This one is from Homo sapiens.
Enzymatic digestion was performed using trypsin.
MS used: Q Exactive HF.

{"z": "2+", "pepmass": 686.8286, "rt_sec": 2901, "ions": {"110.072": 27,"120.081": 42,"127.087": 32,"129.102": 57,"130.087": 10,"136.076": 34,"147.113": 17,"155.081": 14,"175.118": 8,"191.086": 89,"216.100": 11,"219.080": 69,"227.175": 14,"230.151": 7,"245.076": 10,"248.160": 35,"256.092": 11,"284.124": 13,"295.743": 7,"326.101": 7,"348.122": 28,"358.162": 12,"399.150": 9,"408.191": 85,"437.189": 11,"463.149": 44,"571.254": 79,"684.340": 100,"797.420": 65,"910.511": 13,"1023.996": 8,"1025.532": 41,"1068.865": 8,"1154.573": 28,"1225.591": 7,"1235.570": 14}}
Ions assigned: y1 = 147.11, y2 = 248.16, y3 = 408.19, y4 = 571.25, y5 = 684.34, y6 = 797.42, y7 = 910.51, y8 = 1025.53, y9 = 1154.57, b2 = 219.08, b3 = 348.12, b4 = 463.15, y1-H2O = 129.10, y1-NH3 = 130.09, y2-H2O = 230.15, b2-CH4SO = 155.08, b3-CH4SO = 284.12, b4-CH4SO = 399.15, a2 = 191.09, LI internal = 227.18, ED internal = 245.08, EDL internal = 358.16, LYC[+57.0215] internal = 437.19, immonium Y = 136.08
Peptide matches: {"M[+15.9949]AEDLILYC[+57.0215]TK": 0.99}
Mods: oxidation on M1 and carbamidomethylation on C9
Calculated mass: 1371.6414 Da
Cleavages seen: 9 of 10
Taxon: Homo sapiens
Neutral mass: 1371.643 Da
Stretches of unproven order: M1-A2